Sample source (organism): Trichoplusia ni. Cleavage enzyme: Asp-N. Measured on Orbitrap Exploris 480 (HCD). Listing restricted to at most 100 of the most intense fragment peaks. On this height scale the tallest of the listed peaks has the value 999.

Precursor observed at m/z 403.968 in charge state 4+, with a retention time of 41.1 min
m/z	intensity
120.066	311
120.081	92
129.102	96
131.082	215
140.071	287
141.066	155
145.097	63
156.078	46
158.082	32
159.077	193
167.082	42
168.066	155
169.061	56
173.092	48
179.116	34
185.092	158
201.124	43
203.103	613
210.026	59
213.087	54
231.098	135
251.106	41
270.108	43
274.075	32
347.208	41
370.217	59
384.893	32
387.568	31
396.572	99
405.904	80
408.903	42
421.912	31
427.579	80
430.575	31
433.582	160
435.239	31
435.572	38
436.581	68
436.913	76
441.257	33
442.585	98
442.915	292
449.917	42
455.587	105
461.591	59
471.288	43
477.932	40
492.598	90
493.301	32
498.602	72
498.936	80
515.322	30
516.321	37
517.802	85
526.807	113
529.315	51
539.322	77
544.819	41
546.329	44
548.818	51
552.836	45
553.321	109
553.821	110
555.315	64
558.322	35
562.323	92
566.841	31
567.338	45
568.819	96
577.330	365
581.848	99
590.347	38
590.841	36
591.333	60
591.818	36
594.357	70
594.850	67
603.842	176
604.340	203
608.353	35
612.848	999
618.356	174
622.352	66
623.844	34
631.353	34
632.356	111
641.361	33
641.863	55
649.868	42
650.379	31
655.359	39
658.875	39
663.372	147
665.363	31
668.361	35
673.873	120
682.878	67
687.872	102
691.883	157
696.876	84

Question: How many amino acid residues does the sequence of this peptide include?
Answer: Length: 14 residues.

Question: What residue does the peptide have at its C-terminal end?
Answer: Residue: threonine (T).

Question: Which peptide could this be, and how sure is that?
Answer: TEGTATIRTRKFMT, high, 99%

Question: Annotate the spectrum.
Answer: 120.07 y1+, 120.08 F immonium, 131.08 int(GT-CO), 141.07 int(GT-H2O), 145.10 int(TA-CO), 159.08 int(GT), 173.09 int(TA), 203.10 a2+, 213.09 b2-H2O+, 231.10 b2+, 251.11 y2+, 270.11 b3-H2O+, 405.90 b11+++, 408.90 y10+++, 442.59 y11+++, 461.59 y12+++, 498.60 b13+++, 498.94 b13+++ M+1, 517.80 y8-H2O++, 526.81 y8++, 568.82 y9-NH3++, 577.33 y9++, 603.84 y10-H2O++, 604.34 y10-NH3++, 612.85 y10++, 663.37 y11++, 682.88 y12-H2O++, 691.88 y12++